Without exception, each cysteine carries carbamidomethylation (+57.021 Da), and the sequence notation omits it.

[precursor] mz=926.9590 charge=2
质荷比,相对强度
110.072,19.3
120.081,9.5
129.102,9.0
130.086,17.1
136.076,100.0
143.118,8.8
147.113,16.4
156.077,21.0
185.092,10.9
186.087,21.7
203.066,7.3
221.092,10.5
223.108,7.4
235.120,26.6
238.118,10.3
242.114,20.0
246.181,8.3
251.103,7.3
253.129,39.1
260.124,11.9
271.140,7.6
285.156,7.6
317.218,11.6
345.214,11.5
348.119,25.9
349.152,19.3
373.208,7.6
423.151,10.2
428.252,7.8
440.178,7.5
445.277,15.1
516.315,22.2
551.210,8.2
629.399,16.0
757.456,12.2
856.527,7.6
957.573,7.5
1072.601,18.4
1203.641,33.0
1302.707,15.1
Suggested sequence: DSYGQVMDTVQLAQAVK - secure, 99%
Elemental formula: C79H129N21O28S
Monoisotopic mass: 1851.9037 Da
Intensity explained: 69%
Bond coverage: 14 of 16
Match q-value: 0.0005
Neutral mass: 1851.903 Da
Ion assignments:
136.076,Imm-Y
1203.641,y11
348.119,b3-H2O
516.315,y5
186.087,internal-GQ
349.152,internal-YGQ
1072.601,y10
130.086,y1-NH3
147.113,y1
629.399,y6
1302.707,y12
445.277,y4
757.456,y7
317.218,y3
221.092,internal-YG
423.151,b4
129.102,y1-H2O
246.181,y2
551.210,b5
428.252,y4-NH3
285.156,internal-GQV
856.527,y8
271.140,internal-AQA
957.573,y9
223.108,internal-SY-CO
203.066,b2
251.103,internal-SY

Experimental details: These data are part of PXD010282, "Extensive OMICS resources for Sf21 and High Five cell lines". The study's record names Spodoptera frugiperda and Trichoplusia ni. The sample: strain: Sf21; material: cells; extract: tryptic peptides, high pH reversed-phase prefractionated; method: MaxQuant Andromeda peak list, HCD FTMS. Digestion protease: trypsin. Fragments with a clear isotope pattern were recalculated as singly charged ions.